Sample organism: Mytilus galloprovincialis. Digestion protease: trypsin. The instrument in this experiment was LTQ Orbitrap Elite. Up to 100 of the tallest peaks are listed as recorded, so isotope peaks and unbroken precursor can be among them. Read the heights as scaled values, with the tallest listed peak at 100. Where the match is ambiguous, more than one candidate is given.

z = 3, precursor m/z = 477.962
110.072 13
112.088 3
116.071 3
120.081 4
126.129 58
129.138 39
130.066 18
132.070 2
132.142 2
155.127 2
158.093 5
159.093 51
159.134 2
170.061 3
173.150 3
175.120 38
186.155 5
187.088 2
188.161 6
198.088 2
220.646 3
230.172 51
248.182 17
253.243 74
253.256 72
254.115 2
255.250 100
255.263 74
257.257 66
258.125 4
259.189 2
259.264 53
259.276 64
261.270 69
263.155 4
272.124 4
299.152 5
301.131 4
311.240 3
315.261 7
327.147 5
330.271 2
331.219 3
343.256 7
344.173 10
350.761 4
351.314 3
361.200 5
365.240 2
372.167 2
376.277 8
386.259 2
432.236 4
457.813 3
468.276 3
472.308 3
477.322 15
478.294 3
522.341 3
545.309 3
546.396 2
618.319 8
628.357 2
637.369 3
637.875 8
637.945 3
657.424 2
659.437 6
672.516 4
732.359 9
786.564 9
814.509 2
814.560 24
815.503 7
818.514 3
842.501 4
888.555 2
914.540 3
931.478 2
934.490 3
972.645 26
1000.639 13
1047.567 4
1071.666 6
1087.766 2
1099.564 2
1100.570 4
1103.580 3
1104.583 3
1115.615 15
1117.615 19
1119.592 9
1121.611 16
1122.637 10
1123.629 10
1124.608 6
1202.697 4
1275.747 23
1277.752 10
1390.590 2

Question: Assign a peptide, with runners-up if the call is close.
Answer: [TMT6plex]-LK[TMT6plex]NWAWR
Confidence: firm, 99%

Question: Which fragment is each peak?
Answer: reporter at 126.129, cleaved tag at 230.172, imm. W at 159.093, reporter at 129.138, y1 at 175.120, a4 at 972.645, b3 at 814.560, b4 at 1000.639, y2-NH3 at 344.173, y5 at 732.359, a3 at 786.564, y4 at 618.319, b1 at 343.256, a1 at 315.261, b5 at 1071.666, y1-NH3 at 158.093, y2 at 361.200, y3 at 432.236, b2²⁺ at 350.761, a2 at 672.516, y6²⁺ at 545.309, imm. R-NH3 at 112.088

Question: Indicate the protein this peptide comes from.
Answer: NADH dehydrogenase [ubiquinone] 1 beta subcomplex subunit 11, mitochondrial (MGAL_10B011800, A0A8B6FWT9), residues 121 to 127.